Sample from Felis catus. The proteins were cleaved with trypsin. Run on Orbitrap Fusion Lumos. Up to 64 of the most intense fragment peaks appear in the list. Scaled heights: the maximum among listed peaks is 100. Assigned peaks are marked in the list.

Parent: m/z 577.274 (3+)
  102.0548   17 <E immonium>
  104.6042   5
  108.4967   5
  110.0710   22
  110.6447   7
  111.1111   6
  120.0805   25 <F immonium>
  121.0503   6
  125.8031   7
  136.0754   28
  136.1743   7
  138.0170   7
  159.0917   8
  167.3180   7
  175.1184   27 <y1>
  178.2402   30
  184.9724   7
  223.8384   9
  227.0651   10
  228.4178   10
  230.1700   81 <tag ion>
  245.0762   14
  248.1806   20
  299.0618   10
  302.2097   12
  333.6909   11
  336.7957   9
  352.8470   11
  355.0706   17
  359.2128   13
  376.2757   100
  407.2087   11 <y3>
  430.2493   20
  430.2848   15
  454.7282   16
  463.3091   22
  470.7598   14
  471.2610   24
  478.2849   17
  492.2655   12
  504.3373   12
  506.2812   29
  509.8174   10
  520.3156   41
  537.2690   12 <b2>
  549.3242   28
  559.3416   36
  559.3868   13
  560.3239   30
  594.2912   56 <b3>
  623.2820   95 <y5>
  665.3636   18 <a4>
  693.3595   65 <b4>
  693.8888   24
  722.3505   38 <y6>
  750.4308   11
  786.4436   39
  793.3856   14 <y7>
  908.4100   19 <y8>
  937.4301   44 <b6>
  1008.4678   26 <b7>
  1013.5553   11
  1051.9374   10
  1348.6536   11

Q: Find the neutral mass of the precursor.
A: The value is 1728.800 Da, the product of (m/z − 1.00728) and 3.

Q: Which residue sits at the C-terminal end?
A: Arginine, i.e. R.

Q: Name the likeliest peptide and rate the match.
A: [TMT6plex]-FC[Carbamidomethyl]GVEDAVSEMTR [very high]

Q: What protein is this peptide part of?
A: Phosphoserine phosphatase (PSPH, A0ABI7XMX9), residues 125 to 137.